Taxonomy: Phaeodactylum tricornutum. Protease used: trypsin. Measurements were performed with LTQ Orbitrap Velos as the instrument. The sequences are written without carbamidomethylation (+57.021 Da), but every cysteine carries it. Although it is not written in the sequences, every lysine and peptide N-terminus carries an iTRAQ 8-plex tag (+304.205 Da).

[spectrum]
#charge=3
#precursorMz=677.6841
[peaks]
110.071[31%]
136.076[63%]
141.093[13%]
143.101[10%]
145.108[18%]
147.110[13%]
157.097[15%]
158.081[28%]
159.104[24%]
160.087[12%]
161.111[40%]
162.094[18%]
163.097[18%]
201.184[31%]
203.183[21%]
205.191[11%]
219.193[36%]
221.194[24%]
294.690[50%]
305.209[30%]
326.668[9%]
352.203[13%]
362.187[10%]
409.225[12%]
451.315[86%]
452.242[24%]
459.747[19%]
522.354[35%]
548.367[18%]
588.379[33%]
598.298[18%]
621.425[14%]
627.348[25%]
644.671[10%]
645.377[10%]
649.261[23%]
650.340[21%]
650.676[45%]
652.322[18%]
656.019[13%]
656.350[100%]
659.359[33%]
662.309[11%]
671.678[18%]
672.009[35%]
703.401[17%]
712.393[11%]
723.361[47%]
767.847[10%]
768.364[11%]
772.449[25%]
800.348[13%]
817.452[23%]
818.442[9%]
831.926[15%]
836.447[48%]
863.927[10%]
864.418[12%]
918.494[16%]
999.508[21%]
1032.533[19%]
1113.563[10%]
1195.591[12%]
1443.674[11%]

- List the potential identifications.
  M(ox)AEALYNTNDHK
P(correct): 0.99

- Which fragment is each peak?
  precursor-CH4SO^3 656.350; y1 451.315; Y immonium 136.076; y2^2 294.690; b5 836.447; b4 723.361; precursor-NH3^3 672.009; y2 588.379; b4-CH4SO 659.359; H immonium 110.071; tag ion 305.209; b5-CH4SO 772.449; b1 452.242; y4 817.452; b6 999.508; y6 1032.533; y5^2 459.747; precursor-H2O^3 671.678; b3 652.322; y7^2 598.298; y3 703.401; y5 918.494; y3^2 352.203; y7 1195.591; y4^2 409.225; b10 1443.674; b7 1113.563; b5-H2O 818.442

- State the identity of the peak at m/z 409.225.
  The peak at m/z 409.225 is assigned to y4^2, which represents the last 4 residues (NDHK), charge 2+.

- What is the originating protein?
  Transketolase (PTTT1_LOCUS46362, A0A8J9SVE5), residues 151 to 162.

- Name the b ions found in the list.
  b1, b3, b4, b5, b6, b7 and b10.